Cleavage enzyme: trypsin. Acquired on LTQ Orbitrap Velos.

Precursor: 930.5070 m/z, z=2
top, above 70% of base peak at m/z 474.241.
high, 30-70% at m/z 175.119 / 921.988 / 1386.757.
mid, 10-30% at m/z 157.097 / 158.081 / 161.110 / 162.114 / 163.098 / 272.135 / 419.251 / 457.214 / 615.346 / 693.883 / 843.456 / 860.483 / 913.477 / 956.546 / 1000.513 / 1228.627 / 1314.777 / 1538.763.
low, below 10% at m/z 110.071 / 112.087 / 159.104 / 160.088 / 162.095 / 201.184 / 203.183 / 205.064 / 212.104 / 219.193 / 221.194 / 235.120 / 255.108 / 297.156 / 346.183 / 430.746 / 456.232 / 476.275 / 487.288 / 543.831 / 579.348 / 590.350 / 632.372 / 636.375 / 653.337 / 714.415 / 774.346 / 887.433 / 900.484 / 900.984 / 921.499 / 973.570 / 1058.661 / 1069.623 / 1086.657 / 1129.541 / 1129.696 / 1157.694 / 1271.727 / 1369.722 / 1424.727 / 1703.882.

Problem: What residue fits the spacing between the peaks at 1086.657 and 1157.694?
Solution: A residue mass of 71.037, that of alanine (A), matches the observed gap of 71.037.

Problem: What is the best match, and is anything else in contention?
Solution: [+304.2054]-NGRVEIIANDQGNR, high

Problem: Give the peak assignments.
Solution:
- 112.087: R-17 immonium
- 175.119: y1
- 272.135: y2-17
- 346.183: y3
- 419.251: b1
- 456.232: y4-18
- 457.214: y4-17
- 474.241: y4
- 476.275: b2
- 543.831: b7^2
- 579.348: b8^2
- 615.346: b3-17
- 632.372: b3
- 636.375: b9^2
- 693.883: b10^2
- 714.415: b4-17
- 774.346: y7
- 843.456: b13^2
- 860.483: b5
- 887.433: y8
- 921.499: precursor-18^2
- 921.988: precursor-17^2
- 956.546: b6-17
- 973.570: b6
- 1000.513: y9
- 1058.661: a7
- 1069.623: b7-17
- 1086.657: b7
- 1129.541: y10
- 1129.696: a8
- 1157.694: b8
- 1228.627: y11
- 1271.727: b9
- 1369.722: b10-17
- 1386.757: b10
- 1424.727: y13-17

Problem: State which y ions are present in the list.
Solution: y1, y3, y4, y7, y8, y9, y10 and y11.